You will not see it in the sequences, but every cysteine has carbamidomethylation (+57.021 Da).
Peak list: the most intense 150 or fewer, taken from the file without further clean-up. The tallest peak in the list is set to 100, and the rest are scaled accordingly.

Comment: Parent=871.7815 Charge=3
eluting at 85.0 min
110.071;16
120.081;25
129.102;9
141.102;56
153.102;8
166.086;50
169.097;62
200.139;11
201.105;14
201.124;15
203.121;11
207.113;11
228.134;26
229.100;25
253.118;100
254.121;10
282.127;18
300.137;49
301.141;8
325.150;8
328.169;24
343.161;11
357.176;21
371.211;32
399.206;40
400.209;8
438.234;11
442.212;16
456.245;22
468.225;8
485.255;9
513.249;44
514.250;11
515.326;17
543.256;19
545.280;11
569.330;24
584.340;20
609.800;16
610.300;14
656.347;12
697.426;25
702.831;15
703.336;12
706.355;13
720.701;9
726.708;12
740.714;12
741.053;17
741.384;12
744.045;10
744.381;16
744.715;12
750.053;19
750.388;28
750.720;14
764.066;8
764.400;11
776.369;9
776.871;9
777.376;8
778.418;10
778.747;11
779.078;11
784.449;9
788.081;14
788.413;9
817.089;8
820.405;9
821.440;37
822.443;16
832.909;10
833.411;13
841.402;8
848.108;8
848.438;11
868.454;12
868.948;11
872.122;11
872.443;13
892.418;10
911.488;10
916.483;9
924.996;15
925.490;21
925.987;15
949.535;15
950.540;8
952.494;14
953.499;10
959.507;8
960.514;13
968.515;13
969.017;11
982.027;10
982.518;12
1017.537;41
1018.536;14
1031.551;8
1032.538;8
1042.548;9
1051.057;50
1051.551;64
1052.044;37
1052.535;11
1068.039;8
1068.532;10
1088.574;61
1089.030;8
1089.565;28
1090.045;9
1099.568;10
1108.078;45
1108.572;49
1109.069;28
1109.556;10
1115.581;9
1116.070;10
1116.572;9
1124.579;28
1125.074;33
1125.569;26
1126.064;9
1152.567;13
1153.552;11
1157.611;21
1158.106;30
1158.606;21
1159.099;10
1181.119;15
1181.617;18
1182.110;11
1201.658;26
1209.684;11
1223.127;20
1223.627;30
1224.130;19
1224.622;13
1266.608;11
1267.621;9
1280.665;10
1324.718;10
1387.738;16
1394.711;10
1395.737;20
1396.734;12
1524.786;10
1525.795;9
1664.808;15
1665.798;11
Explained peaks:
166.086 y1 +F
253.118 y2 +S
821.440 y8
949.535 y9 +K
1209.684 y11 +FL
1324.718 y12 +D
1395.737 y13 +A
1524.786 y14 +E
1051.057 y20 2+
1108.078 y21 2+ +N
1157.611 y22 2+ +V
1223.127 y23 2+ +M
848.108 y24 3+ +P
169.097 b2 +AP
300.137 b3 +M
399.206 b4 +V
513.249 b5 +N
952.494 b10
545.280 b11 2+ +H
609.800 b12 2+ +E
702.831 b14 2+ +AD
776.369 b15 2+ +F
1664.808 b16 +L
832.909 b16 2+
1068.039 b21 2+
1124.579 b22 2+ +L
1181.119 b23 2+ +I
1042.548 y20-NH3 2+
1099.568 y21-NH3 2+
282.127 b3-H2O
1115.581 b22-H2O 2+
141.102 a2
371.211 a4
485.255 a5
201.105 PM-CO internal
201.124 IS internal
229.100 PM internal
328.169 PMV internal
343.161 PSGT internal
442.212 PMVN internal
456.245 PSGTL internal
569.330 PSGTLI internal
110.071 Imm-H
120.081 Imm-F
254.121 y2 isotope
301.141 b3 isotope
400.209 b4 isotope
514.250 b5 isotope
610.300 b12 2+ isotope
703.336 b14 2+ isotope
776.871 b15 2+ isotope
777.376 b15 2+ 2nd isotope
822.443 y8 isotope
833.411 b16 2+ isotope
848.438 y24 3+ isotope
950.540 y9 isotope
953.499 b10 isotope
1051.551 y20 2+ isotope
1052.044 y20 2+ 2nd isotope
1068.532 b21 2+ isotope
1108.572 y21 2+ isotope
1109.069 y21 2+ 2nd isotope
1125.074 b22 2+ isotope
1125.569 b22 2+ 2nd isotope
1126.064 b22 2+ 3rd isotope
1158.106 y22 2+ isotope
1158.606 y22 2+ 2nd isotope
1159.099 y22 2+ 3rd isotope
1181.617 b23 2+ isotope
1182.110 b23 2+ 2nd isotope
1223.627 y23 2+ isotope
1224.130 y23 2+ 2nd isotope
1224.622 y23 2+ 3rd isotope
1396.734 y13 isotope
1525.795 y14 isotope
1665.798 b16 isotope
Peptide call: APMVNPTLGAHEADFLKPSGTLISF, high, 99%
PTMs: none
Calculated monoisotopic mass: 2612.3309 Da
Matched intensity: 62%
Cleavages seen: 17 of 24
Protein: proton-translocating NAD(P)(+) transhydrogenase (Nnt, A0A8I6A0P0)
Position in protein: 185-209
Protein's organism: Rattus norvegicus
Neutral mass: 2612.323 Da

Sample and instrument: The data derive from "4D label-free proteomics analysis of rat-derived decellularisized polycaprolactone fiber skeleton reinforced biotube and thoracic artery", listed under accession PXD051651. This one is from Rattus norvegicus. The sample: material: decellularized polycaprolactone fiber reinforced biotube. The protease used was trypsin. The instrument was Orbitrap Fusion, and the fragmentation method was HCD.